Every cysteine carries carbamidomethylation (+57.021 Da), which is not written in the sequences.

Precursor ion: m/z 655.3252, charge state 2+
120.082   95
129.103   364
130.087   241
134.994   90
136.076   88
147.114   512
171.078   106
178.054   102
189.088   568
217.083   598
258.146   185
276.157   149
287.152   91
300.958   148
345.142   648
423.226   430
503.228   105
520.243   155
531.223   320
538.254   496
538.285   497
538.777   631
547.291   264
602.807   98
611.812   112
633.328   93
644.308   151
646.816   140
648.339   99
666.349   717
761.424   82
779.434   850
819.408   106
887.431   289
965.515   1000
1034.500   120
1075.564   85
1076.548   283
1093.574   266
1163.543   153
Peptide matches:
* SEQWLKDFEK 99%
Precursor error: +0.6 ppm
Bond coverage: 9 of 9
From protein: SPFH domain / Band 7 family protein (KsCSTR_06140, Q1PZW5)
Location: 391-400
Measured neutral mass: 1308.636 Da
Order taken from the database: none
Ion assignments: 120.082 immonium F; 129.103 y1-18; 130.087 y1-17; 147.114 y1; 189.088 a2; 217.083 b2; 258.146 y2-18; 276.157 y2; 345.142 b3; 423.226 y3; 503.228 a4; 520.243 y4-18; 531.223 b4; 538.254 y4; 538.285 y8-18^2; 538.777 y8-17^2; 547.291 y8^2; 602.807 y9-18^2; 611.812 y9^2; 644.308 b5; 646.816 p-17^2; 648.339 y5-18; 666.349 y5; 761.424 y6-18; 779.434 y6; 887.431 b7; 965.515 y7; 1034.500 b8; 1075.564 y8-18; 1076.548 y8-17; 1093.574 y8; 1163.543 b9

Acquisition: Species sampled: Candidatus Kuenenia stuttgartensis. Recorded for this sample: run type: fraction series; strain: CSTR1; material: cell extract; extract: size exclusion fraction F3 (0.5 mL); fraction: F3. The protein sample was treated with trypsin for digestion. Instrument: Orbitrap Fusion, HCD.